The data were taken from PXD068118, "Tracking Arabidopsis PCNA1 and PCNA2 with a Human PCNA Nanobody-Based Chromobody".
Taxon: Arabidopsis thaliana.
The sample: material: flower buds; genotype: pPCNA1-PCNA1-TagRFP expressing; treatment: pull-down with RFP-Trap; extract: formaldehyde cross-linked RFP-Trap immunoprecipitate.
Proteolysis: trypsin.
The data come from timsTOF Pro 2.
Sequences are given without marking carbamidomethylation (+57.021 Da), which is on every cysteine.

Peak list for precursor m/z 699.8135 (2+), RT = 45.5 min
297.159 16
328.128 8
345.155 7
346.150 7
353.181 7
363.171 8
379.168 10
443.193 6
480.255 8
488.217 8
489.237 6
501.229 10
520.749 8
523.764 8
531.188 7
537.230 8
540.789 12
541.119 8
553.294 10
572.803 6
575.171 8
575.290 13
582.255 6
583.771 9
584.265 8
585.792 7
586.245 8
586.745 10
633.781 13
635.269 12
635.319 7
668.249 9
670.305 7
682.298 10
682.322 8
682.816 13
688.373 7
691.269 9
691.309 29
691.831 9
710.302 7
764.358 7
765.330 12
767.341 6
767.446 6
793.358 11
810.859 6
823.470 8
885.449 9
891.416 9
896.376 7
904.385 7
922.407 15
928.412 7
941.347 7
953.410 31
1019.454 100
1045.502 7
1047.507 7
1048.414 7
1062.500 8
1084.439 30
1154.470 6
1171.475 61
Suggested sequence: NLSMGMN[+0.9840]LGN[+0.9840]MSK - probable
Modifications: deamidation on N7 and deamidation on N10; Matched intensity: 26%; Backbone bonds with an ion: 6 of 12; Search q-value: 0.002; Measured neutral mass: 1397.612 Da
Fragment ions: 537.23 [y5]; 765.33 [y7]; 896.38 [y8]; 953.41 [y9]; 1084.44 [y10]; 1171.48 [y11]; 586.25 [y11 2+]; 633.78 [y12-H2O 2+]; 297.16 [b3-H2O]; 586.75 [y11 2+ isotope]